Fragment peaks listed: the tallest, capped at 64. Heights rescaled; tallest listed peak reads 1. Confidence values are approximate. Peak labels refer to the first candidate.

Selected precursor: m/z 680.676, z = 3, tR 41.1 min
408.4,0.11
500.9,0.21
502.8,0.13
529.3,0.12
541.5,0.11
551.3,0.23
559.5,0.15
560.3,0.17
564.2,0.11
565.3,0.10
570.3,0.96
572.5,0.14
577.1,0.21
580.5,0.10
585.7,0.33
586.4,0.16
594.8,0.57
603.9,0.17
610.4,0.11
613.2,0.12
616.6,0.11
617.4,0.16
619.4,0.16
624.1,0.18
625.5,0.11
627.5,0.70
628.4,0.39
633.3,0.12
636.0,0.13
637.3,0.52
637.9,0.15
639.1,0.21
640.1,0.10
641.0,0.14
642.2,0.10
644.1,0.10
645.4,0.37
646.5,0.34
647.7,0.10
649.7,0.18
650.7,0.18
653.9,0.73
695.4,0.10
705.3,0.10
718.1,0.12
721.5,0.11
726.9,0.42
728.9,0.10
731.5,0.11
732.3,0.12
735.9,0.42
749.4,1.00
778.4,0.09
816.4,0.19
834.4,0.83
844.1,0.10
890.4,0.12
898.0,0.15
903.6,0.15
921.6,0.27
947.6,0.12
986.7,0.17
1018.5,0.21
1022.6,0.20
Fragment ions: 570.3 is y5, 834.4 is y7 +YT, 921.6 is y8 +S, 1022.6 is y9 +T, 749.4 is b6, 1018.5 is b9 +PTA, 560.3 is b10^2 +T, 603.9 is b11^2 +S, 735.9 is b13^2 +YT, 898.0 is b16^2 +PNL, 594.8 is b11-18^2, 726.9 is b13-18^2
Proposed peptide: K[Carbamidomethyl]NNTYAPTATSYTPNLAR, probability 20% or [Carbamidomethyl]-KNNTYAPTATSYTPNLAR, probability 10%
Localization is not certain.
Precursor neutral mass: 2039.006 Da

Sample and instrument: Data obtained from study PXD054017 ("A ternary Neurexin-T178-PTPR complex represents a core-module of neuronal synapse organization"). Species in the dataset: Mus musculus and Rattus norvegicus. Recorded for this sample: material: brain membrane fraction; treatment: affinity purification with anti-GBRA1; method: Orbitrap Elite, CID top10. Digestion of the proteins employed trypsin. Expect fragment mass errors of up to 0.5 m/z.